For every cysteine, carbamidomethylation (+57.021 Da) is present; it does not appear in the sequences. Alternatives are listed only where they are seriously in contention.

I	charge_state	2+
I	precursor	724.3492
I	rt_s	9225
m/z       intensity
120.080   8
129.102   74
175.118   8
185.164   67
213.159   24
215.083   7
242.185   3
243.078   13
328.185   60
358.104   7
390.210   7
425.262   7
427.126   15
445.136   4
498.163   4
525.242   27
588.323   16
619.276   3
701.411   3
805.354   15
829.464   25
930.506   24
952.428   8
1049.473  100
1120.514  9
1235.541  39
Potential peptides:
1) LVDAPFWNDSQR, very strong, 99%
Mods: none
Elemental formula: C65H94N18O20
Calculated monoisotopic mass: 1446.6892 Da
Matched intensity: 65%
Bond coverage: 8 of 11
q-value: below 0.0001
Species: Pseudomonas putida
Measured neutral mass: 1446.684 Da
Order not fixed by the main ion series: L1-V2, N8-D9, S10-Q11
Matched peaks: y1 at 175.118 | y3 at 390.210 | y5 at 619.276 | y6 at 805.354 | y7 at 952.428 | y8 at 1049.473 | y8^2 at 525.242 | y9 at 1120.514 | y10 at 1235.541 | b2 at 213.159 | b3 at 328.185 | a2 at 185.164 | immonium F at 120.080

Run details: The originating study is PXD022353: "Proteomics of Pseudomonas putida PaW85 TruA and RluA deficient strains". The origin of the sample is Pseudomonas putida KT2440. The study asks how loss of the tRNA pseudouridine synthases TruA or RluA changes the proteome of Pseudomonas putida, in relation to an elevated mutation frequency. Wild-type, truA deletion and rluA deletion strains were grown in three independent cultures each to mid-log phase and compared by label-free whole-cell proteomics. enzyme=trypsin. The mass spectrometer was LTQ Orbitrap XL.